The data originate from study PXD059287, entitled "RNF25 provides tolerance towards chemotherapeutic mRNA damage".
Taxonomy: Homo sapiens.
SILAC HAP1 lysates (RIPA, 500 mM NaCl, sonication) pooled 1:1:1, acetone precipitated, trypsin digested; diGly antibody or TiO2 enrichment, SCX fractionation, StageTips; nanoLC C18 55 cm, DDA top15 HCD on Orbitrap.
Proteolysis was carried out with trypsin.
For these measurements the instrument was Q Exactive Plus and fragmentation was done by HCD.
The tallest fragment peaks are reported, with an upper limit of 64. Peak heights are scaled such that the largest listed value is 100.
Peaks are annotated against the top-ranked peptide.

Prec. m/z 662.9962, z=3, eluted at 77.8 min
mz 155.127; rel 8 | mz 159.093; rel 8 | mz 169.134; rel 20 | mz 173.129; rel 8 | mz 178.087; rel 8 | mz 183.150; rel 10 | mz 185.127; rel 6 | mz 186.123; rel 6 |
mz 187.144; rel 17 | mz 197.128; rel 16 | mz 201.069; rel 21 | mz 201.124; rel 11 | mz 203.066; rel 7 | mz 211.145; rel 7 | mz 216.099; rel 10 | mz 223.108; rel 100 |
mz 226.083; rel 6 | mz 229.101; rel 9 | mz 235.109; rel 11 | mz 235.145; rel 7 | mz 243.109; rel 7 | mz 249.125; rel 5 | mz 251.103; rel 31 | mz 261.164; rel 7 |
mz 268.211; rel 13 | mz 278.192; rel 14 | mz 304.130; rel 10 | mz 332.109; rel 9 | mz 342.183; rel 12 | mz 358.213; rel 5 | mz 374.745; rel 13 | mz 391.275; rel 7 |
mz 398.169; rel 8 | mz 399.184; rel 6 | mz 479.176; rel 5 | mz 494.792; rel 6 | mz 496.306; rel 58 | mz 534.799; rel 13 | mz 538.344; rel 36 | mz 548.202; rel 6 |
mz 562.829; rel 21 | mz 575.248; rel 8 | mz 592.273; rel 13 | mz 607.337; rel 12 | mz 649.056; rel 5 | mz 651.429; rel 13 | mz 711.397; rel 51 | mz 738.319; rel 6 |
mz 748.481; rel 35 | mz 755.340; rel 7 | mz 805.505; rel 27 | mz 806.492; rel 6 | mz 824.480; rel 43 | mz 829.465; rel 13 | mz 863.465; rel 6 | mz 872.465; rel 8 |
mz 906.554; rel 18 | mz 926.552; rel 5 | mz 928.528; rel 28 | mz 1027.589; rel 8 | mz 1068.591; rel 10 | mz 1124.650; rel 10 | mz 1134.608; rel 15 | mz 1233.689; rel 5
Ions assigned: y1 +K[Label:13C(6)15N(2)] at 155.127, y2 +L at 268.211, y4 +PM at 496.306, y6 +SQ at 711.397, y7 +I at 824.480, b2 +SY at 251.103, b3 +F at 398.169, y5-17 at 607.337, a2 at 223.108, internal TDD at 332.109, internal PML at 342.183, internal FTDD at 479.176
Possible sequences:
1. SYFSSFTDDIISQPMLK[Label:13C(6)15N(2)] [strong, 90%]
Modified residues: a heavy SILAC label on K17 | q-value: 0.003